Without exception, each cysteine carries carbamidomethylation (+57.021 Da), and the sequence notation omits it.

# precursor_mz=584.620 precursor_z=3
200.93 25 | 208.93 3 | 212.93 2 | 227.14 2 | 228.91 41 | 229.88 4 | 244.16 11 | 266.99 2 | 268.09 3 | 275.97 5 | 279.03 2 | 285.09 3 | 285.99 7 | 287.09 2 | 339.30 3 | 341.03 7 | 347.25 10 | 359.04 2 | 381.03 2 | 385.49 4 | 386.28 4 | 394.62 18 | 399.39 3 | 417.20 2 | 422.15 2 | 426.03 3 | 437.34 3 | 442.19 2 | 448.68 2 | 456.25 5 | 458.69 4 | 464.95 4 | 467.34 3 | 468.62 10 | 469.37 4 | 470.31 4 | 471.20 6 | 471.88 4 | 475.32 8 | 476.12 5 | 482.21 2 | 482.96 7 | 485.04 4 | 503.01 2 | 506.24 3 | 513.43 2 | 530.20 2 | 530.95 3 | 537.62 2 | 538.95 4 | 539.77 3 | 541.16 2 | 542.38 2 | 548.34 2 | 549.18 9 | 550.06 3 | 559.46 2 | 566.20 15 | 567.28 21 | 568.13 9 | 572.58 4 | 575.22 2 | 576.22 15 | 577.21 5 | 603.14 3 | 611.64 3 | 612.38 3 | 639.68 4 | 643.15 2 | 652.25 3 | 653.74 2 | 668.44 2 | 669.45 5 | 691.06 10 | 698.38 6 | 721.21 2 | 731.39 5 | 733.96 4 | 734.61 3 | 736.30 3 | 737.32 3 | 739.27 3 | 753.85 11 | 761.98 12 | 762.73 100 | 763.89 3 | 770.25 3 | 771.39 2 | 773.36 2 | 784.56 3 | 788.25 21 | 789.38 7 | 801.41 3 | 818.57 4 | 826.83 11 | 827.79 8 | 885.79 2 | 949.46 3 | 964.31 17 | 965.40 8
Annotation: 275.97 y(2) +TR | 347.25 y(3) +A | 576.22 y(5) +TQ | 691.06 y(6) +D | 788.25 y(7) +P | 394.62 y(7)²⁺ | 762.73 y(13)²⁺ | 826.83 y(14)²⁺ +E | 228.91 b(2) +VE | 285.99 b(3) +G | 417.20 b(4) +M | 530.20 b(5) +L | 801.41 b(7) +RD | 964.31 b(8) +Y | 200.93 a(2) | 753.85 y(13)-NH3²⁺ or y(13)-H2O²⁺ | 577.21 y(5) 13C | 965.40 b(8) 13C
Top candidate: VEGMLRDYPDTQATR (very strong, 99%)
Chemical formula: C73H118N22O26S | Monoisotopic mass: 1750.8308 Da | Bonds covered: 11 of 14 | Source protein: Outer membrane protein assembly factor BamD (bamD, P0AC04) | Organism: Escherichia coli | Neutral mass: 1750.838 Da

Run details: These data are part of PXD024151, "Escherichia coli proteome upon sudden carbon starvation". Origin (species): Escherichia coli. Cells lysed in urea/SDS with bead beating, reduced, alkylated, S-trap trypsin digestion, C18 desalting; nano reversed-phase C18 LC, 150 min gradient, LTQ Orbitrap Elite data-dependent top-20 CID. The digesting enzyme was trypsin. Mass spectrometer LTQ Orbitrap Elite, fragmentation CID. Low-resolution MS/MS; allow 0.5 m/z on fragment masses.